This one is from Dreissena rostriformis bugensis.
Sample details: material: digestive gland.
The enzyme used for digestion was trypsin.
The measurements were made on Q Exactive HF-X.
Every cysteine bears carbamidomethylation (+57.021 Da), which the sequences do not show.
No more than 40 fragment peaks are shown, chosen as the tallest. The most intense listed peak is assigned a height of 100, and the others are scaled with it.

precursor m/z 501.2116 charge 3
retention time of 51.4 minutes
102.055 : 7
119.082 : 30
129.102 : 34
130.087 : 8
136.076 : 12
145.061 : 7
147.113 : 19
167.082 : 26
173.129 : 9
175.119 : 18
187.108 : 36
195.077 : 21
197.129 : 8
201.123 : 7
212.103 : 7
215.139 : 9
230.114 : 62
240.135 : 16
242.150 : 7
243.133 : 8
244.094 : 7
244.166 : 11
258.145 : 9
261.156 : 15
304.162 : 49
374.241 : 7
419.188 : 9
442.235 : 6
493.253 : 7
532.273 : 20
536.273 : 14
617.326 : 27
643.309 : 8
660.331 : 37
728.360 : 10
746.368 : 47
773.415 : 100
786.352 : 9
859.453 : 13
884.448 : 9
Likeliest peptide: EMDDSQ[+0.9840]KMPYEK - possible; or EMDDSQKMPYEK via the M+1 peak - unlikely
Observed mass: 1500.613 Da
Assignments for the leading candidate: 102.06 [a1], 129.10 [y1-18], 130.09 [y1-17], 136.08 [immonium Y], 147.11 [y1], 258.15 [y2-18], 536.27 [y4]